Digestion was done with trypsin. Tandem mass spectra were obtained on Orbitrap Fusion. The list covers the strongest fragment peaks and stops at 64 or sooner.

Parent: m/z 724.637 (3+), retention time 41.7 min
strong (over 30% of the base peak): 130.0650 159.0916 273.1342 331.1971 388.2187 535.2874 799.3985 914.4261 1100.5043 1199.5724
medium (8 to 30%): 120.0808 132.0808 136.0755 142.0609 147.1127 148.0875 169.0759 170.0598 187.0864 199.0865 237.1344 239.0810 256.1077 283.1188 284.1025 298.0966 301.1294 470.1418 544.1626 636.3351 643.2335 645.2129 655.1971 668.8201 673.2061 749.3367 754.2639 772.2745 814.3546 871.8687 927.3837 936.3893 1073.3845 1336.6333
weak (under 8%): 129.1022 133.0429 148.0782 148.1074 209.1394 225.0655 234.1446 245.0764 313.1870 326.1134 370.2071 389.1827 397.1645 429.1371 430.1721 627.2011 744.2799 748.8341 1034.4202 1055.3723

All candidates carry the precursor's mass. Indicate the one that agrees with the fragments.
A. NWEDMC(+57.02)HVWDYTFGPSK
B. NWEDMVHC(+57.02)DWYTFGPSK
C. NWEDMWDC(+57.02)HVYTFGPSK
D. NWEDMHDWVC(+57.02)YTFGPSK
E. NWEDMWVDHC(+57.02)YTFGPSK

A, that is, NWEDMC(+57.02)HVWDYTFGPSK. Matched b and y ions: 18 for A, 14 for B, 13 for C, 13 for D and 13 for E.

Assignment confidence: 0.98
Annotation: 147.1127 [y1], 234.1446 [y2], 331.1971 [y3], 388.2187 [y4], 535.2874 [y5], 636.3351 [y6], 799.3985 [y7], 914.4261 [y8], 1100.5043 [y9], 1199.5724 [y10], 1336.6333 [y11], 668.8201 [y11(2+)], 748.8341 [y12(2+)], 814.3546 [y13(2+)], 871.8687 [y14(2+)], 936.3893 [y15(2+)], 301.1294 [b2], 430.1721 [b3], 129.1022 [y1-18], 313.1870 [y3-18], 370.2071 [y4-18], 927.3837 [y15-18(2+)], 283.1188 [b2-18], 284.1025 [b2-17], 1055.3723 [b8-17], 273.1342 [a2], 209.1394 [internal-HV-28], 237.1344 [internal-HV], 245.0764 [internal-ED], 298.0966 [internal-C(+57.02)H], 389.1827 [internal-FGPS], 397.1645 [internal-C(+57.02)HV], 429.1371 [internal-MC(+57.02)H], 544.1626 [internal-DMC(+57.02)H], 120.0808 [imm(F)], 133.0429 [imm(C(cam))], 136.0755 [imm(Y)], 159.0916 [imm(W)], 749.3367 [y12(2+)+i]